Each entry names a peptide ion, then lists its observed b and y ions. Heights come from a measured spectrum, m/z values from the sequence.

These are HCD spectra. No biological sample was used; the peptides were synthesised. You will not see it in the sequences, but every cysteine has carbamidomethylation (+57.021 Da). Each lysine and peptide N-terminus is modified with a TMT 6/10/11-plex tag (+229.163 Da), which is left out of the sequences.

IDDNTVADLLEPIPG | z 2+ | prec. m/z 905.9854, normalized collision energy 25
173.092	100	y2
383.229	23	y4
512.271	6	y5
788.399	8	b5
887.467	13	b6
958.504	7	b7
1073.531	25	b8
1186.615	17	b9
1299.699	24	b10
1428.742	64	b11
1638.879	21	b13

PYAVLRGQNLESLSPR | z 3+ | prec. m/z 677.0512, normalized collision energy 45
175.119	100	y1
272.172	24	y2
359.204	22	y3
465.292	5	b6(2+)
472.288	17	y4
490.286	32	b2
557.832	9	b8(2+)
559.320	39	y5
561.323	69	b3
614.854	24	b9(2+)
660.392	47	b4
671.396	12	b10(2+)
688.362	21	y6
734.915	7	y13(2+)
735.917	22	b11(2+)
770.434	15	y14(2+)
773.476	25	b5
779.433	13	b12(2+)
801.446	16	y7
915.489	13	y8
1100.569	20	y10

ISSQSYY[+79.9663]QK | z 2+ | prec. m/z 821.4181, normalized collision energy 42
343.254	100	b1
376.276	94	y1
430.286	58	b2
504.334	52	y2
517.318	37	b3
645.377	47	b4
732.409	49	b5
747.364	31	y3
895.472	20	b6
910.427	10	y4
997.459	20	y5
1138.502	8	b7
1212.550	5	y7
1299.582	10	y8

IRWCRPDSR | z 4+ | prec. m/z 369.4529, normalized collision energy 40
175.119	29	y1
237.619	4	y4(2+)
250.181	12	b2(2+)
262.151	100	y2
315.670	2	y5(2+)
343.254	11	b1
377.178	12	y3
378.186	3	y8(3+)
395.685	6	y6(2+)
405.220	2	b7(3+)
423.236	3	b4(2+)
474.231	18	y4
488.725	4	y7(2+)
499.355	2	b2
845.465	2	b4

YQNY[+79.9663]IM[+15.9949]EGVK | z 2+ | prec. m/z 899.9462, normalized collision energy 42
376.276	100	y1
393.234	72	b1
475.344	15	y2
521.292	52	b2
532.366	52	y3
635.335	46	b3
661.408	21	y4
878.365	29	b4
991.449	10	b5

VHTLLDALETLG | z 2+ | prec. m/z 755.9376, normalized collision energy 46
189.123	5	y2
329.239	24	b1
454.774	100	b6(2+)
466.298	37	b2
490.292	9	b7(2+)
567.345	39	b3
680.429	19	b4
793.513	5	b5
908.540	20	b6
979.577	5	b7

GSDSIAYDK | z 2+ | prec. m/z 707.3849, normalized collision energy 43
287.192	16	b1
374.224	12	b2
376.276	90	y1
489.251	100	b3
491.303	19	y2
576.283	57	b4
654.366	19	y3
689.367	32	b5
725.403	20	y4
760.404	30	b6
838.487	4	y5
923.467	7	b7
925.519	11	y6
1038.494	15	b8
1040.546	1	y7
1127.578	1	y8

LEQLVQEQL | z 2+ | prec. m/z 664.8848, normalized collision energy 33
132.102	5	y1
260.160	17	y2
343.254	7	b1
389.203	4	y3
472.297	10	b2
517.262	3	y4
600.355	48	b3
713.440	100	b4
812.508	84	b5
940.567	33	b6
1069.609	19	b7
1197.668	1	b8